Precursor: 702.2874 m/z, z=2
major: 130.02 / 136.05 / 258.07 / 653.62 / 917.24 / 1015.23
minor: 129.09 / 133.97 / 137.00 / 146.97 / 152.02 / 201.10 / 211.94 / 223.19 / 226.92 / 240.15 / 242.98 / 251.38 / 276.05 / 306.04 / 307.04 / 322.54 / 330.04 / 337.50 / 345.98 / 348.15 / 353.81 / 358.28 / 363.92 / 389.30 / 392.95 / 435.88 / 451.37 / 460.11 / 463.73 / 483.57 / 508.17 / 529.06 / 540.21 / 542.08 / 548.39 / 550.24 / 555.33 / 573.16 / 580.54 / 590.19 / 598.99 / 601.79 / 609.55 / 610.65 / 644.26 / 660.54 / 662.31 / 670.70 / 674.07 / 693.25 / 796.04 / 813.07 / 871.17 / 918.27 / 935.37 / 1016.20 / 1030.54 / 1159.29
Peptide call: S[Phospho]RSESDASDIEK [0.55]; SRSES[Phospho]DASDIEK [0.30]; SRS[Phospho]ESDASDIEK [0.10]
Protein match: Centrosomal protein of 89 kDa (Cep89, Q9CZX2)
Location: 75-86
Assignments (best match):
- 653.62: parent-98^2
- 917.24: b9-98
- 258.07: y2-18
- 1015.23: b9
- 130.02: y1-17
- 146.97: y1
- 662.31: y6
- 306.04: b2-18
- 276.05: y2
- 644.26: b6-98 or y6-18
- 1016.20: b9 M+1
- 358.28: b7-98^2
- 129.09: y1-18
- 392.95: b3-18
- 540.21: b4
- 389.30: y3 or y7^2
- 693.25: parent-18^2
- 918.27: b9-98 M+1
- 796.04: b7-17
- 1159.29: b11-98
- 598.99: a5
- 529.06: b5-98
- 573.16: y5-18
- 1030.54: b10-98
- 508.17: b9^2
- 813.07: b7

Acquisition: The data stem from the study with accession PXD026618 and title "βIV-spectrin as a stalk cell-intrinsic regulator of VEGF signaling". This one is from Mus musculus. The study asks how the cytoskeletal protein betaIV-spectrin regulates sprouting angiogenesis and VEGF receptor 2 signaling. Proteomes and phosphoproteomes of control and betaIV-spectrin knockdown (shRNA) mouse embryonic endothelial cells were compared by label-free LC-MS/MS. Sample conditions: material: endothelial cells; extract: phosphopeptide enrichment, TiO2. Spectra from Orbitrap Fusion Lumos. Fragment m/z values are accurate only to about 0.5.